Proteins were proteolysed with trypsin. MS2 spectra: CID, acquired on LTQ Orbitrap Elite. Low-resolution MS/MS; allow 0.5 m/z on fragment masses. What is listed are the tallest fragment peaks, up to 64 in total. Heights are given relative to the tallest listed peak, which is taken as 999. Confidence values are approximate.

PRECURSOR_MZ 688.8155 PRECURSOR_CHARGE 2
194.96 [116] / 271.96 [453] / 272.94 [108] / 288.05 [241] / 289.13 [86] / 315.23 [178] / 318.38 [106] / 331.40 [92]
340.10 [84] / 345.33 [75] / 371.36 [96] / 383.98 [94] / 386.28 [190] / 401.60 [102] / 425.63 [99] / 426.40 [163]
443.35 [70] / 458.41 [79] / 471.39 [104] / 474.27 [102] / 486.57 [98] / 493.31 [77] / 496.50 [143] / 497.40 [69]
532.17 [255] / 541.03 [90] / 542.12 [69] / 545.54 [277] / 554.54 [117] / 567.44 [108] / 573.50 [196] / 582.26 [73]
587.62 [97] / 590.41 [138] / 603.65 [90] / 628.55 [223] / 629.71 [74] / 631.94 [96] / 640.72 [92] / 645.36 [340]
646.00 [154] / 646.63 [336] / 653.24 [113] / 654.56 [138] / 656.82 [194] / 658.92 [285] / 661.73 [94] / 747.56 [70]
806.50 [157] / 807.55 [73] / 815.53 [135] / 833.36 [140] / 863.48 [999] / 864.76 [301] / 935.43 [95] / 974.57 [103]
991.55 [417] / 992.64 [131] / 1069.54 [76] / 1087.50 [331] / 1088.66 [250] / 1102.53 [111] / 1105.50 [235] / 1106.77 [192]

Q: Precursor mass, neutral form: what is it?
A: M = (m/z − 1.00728) × 2 = 1375.616 Da.

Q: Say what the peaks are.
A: y3 371.36, y4 458.41, y7 806.50, y8 863.48, y9 991.55, y9(2+) 496.50, y11(2+) 567.44, b4 315.23, b5 386.28, b12 1105.50, b12-H2O 1087.50, y7 iso1 807.55, y9 iso1 992.64, b12-H2O iso1 1088.66

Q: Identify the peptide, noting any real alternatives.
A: DGAAAQGNM[Oxidation]SSVPR (very strong)

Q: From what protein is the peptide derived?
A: Seed protein B32E (TaSAG2, D2KZ09, Triticum aestivum), residues 328 to 341 (shared; other genes: 2).

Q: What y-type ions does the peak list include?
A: y3, y4, y7, y8, y9 and y11.

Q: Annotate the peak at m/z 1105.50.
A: Peak m/z 1105.50 -> b12: the first 12 residues (DGAAAQGNMSSV), charge 1+.

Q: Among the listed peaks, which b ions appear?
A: b4, b5 and b12.